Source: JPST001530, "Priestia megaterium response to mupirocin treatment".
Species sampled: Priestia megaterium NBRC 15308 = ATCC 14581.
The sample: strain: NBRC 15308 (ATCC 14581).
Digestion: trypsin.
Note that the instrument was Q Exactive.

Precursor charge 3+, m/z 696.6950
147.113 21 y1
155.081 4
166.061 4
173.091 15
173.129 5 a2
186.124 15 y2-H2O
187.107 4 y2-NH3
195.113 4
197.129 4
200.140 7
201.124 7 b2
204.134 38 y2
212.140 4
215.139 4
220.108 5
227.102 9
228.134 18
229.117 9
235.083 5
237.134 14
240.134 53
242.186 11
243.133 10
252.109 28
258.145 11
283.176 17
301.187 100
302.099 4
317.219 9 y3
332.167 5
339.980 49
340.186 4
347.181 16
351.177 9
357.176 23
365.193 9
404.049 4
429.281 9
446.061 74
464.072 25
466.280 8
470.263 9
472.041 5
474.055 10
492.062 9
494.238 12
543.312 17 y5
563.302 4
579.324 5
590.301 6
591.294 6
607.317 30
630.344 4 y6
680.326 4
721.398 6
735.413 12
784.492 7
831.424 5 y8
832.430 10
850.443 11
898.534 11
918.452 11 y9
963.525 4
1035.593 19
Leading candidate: LSTLDEGIVEISSNSPEIGK (0.90)
Error: -0.1 ppm; Explained intensity: 15%; Cleavages seen: 8 of 19; From protein: Beta sliding clamp (dnaN, A0A0B6AHH8); Precursor neutral mass: 2087.063 Da